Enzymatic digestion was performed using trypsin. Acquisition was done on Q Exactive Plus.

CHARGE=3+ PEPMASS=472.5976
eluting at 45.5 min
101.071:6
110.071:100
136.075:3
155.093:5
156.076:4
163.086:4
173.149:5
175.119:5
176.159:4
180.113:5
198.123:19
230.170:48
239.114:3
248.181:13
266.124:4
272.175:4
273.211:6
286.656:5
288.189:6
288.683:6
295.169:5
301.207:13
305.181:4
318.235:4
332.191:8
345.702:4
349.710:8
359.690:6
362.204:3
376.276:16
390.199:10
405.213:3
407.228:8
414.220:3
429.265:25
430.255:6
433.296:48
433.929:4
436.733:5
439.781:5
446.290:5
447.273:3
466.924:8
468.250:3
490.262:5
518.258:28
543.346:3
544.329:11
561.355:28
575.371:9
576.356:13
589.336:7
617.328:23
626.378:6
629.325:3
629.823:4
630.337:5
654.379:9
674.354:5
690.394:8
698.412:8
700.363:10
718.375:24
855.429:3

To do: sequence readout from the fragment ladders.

Precursor (3+) at m/z 472.5976: neutral mass 1414.771 Da.

Take water plus a proton (19.018) as the start and read the y series from the C-terminus:
y1 376.276: +357.258 = K(+229.16)
y2 433.296: +57.020 = G
y3 561.355: +128.059 = Q
y4 698.412: +137.057 = H
Step from the final y ion to the whole peptide (MH+): 717.37 = unidentified residues

b-ion series, N-terminus onward, starting at 1.007 (a proton):
b1 390.199: +389.192 = C(+57.02) with the terminal +229.16
b2 518.258: +128.059 = Q
b3 617.328: +99.070 = V
b4 718.375: +101.047 = T
b5 855.429: +137.054 = H
From the last b ion up to MH+ less water: 542.34 = unidentified residues

The sequence assigned to this spectrum is (+229.16)-C(+57.02)QVTHQGK(+229.16), and its computed mass is 1414.776 Da.

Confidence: almost certain
Interpreted peaks: immonium H at 110.071, y2 at 433.296, tag ion at 230.170, y3 at 561.355, b2 at 518.258, b4 at 718.375, b3 at 617.328, y1 at 376.276, y3-NH3 at 544.329, b1 at 390.199, b4-H2O at 700.363, y4 2+ at 349.710, y4 at 698.412, precursor-NH3 3+ at 466.924, a3 at 589.336, immonium Q at 101.071, a2 at 490.262, HQ internal at 266.124, TH internal at 239.114, a1 at 362.204, y3-H2O at 543.346, b5 at 855.429